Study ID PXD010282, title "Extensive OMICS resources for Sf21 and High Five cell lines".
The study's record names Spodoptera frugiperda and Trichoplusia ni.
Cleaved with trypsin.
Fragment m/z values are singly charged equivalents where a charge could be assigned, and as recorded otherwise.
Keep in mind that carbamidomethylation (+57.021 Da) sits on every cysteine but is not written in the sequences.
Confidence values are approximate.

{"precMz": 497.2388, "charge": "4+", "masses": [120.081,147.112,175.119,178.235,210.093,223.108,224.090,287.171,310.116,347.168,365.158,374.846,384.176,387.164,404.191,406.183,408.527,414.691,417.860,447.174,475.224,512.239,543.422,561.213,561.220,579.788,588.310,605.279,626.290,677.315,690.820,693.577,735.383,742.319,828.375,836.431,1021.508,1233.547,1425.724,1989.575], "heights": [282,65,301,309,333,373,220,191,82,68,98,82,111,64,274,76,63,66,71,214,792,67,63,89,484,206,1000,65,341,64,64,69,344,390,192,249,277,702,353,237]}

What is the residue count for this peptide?
Residue count: 18.

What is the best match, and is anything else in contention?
{"HGDHNPAVHGQTFLANDR": 0.99}

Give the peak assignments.
- 120.081: immonium F
- 175.119: y1
- 224.090: b4++
- 310.116: b3
- 365.158: b7++
- 384.176: b11+++
- 387.164: y3-NH3
- 404.191: y3
- 406.183: b8-NH3++
- 414.691: b8++
- 417.860: b12+++
- 447.174: b4
- 475.224: y4
- 561.213: b5
- 579.788: y10++
- 588.310: y5
- 626.290: b12++
- 690.820: b13-H2O++
- 735.383: y6
- 828.375: b8
- 836.431: y7
- 1021.508: y9
- 1233.547: b12-H2O
- 1425.724: y13

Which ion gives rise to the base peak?
The peak at m/z 588.310 is the ion y5, which here means the last 5 residues (LANDR), charge 1+.